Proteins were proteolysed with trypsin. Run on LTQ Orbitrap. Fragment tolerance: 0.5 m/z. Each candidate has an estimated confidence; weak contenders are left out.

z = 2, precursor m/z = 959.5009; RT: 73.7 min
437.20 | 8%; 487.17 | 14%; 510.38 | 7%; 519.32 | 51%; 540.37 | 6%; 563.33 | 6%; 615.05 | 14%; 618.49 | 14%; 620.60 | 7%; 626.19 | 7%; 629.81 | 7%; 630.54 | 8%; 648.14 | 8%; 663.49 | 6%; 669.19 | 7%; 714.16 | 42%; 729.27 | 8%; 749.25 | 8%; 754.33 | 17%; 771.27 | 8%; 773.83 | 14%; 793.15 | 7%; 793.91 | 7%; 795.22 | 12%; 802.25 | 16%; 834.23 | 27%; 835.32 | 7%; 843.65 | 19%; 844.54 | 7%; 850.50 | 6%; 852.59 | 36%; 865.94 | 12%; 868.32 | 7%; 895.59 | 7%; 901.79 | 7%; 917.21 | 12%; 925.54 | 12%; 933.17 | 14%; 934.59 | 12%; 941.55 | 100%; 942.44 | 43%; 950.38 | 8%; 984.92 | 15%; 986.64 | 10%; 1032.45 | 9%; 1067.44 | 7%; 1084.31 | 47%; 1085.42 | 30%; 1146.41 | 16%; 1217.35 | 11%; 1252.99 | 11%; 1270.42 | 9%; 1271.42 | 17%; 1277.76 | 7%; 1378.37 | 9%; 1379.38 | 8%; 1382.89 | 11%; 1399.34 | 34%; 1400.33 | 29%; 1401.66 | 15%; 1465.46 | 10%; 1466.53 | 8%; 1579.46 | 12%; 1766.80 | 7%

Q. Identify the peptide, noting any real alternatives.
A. DVTHSTMNVVWEPVLGK[Label:13C(6)]
Match confidence: 99%

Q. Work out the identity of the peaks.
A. 519.32 y5, 648.14 y6, 802.25 y14^2, 834.23 y7, 835.32 y7 13C, 852.59 y15^2, 868.32 b8-H2O, 901.79 y16^2, 933.17 y8, 950.38 parent-H2O^2, 1032.45 y9, 1067.44 b10-NH3, 1084.31 b10, 1085.42 b10 13C, 1146.41 y10, 1270.42 b11, 1378.37 y12, 1379.38 y12 13C, 1399.34 b12, 1400.33 b12 13C, 1465.46 y13, 1466.53 y13 13C

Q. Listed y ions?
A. y5, y6, y7, y8, y9, y10, y12, y13, y14, y15 and y16.

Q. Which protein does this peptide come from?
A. Collagen alpha-1(XII) chain (Col12a1, Q60847), residues 1576 to 1592.

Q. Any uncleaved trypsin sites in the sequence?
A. Zero missed sites.

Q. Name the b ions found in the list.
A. b10, b11 and b12.